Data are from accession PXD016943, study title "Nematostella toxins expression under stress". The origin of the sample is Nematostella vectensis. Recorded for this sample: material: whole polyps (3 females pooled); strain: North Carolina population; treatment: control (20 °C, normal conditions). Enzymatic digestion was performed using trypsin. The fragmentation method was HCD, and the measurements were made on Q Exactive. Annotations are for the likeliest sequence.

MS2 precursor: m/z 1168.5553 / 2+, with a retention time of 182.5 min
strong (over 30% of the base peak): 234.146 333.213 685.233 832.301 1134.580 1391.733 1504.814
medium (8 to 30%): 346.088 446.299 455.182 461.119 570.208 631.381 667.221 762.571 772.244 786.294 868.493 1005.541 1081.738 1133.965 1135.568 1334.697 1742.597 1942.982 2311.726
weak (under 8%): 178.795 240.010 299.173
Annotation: 685.233 (b6), 1391.733 (y13), 234.146 (y2), 832.301 (b7), 333.213 (y3), 1504.814 (y14), 1134.580 (y10), 667.221 (b6-H2O), 631.381 (y6), 446.299 (y4), 1005.541 (y9), 455.182 (b4), 346.088 (int DDD), 1334.697 (y12), 461.119 (int DDDD), 570.208 (b5), 299.173 (int LGQ)
Top hit: (pyro)-QLDDDDFLGSIEC(cam)TLGQIVSK, confident, 99%
Modifications: cyclisation to pyroglutamate on the N-terminus and carbamidomethylation on C13; Theoretical neutral mass: 2335.0890 Da; Precursor mass error: +3.0 ppm; Share of listed intensity explained: 82%; Backbone bonds with an ion: 12 of 20; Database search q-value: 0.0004; Organism: Nematostella vectensis; Order taken from the database: Q1-D4, S10-I11, C13-L15, G16-Q17, S20-K21